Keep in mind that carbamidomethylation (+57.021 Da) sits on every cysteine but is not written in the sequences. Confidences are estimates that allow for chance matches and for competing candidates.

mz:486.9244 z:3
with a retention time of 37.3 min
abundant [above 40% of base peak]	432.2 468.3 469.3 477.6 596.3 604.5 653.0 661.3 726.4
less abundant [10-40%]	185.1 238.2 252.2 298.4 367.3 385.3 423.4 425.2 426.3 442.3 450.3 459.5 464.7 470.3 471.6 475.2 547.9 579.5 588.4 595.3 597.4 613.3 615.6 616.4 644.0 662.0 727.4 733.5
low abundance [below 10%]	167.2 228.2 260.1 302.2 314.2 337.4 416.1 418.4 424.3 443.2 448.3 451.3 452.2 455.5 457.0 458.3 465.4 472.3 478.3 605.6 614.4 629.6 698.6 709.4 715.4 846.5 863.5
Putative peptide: HNITFIHPQSEK[+8.0142]
Confidence: confident
Elemental formula: C59[13C]6H99N17[15N]2O19; Monoisotopic mass: 1457.7507 Da; Matched intensity: 47%; Backbone bonds with an ion: 8 of 11; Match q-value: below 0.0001; Source protein: isochorismate synthase (NWMN_0912, A0A0H3KFK7); Residues: 91-102; Measured neutral mass: 1457.751 Da
Interpreted peaks: y5 596.3; y6 733.5; y6^2+ 367.3; y7 846.5; y9^2+ 547.9; y10^2+ 604.5; y11^2+ 661.3; b2 252.2; b5 613.3; b6 726.4; b7 863.5; b7^2+ 432.2; b10^2+ 588.4; b11^2+ 653.0; y6-H2O 715.4; b4-H2O 448.3; b6-NH3 709.4; b11-H2O^2+ 644.0; b5-H2O or y10-H2O^2+ 595.3; y5 iso1 597.4; b5 iso1 614.4; b6 iso1 727.4

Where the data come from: Origin (species): Staphylococcus aureus subsp. aureus str. Newman. The digestion used trypsin. The fragments were produced by CID. Low-resolution MS/MS; allow 0.5 m/z on fragment masses.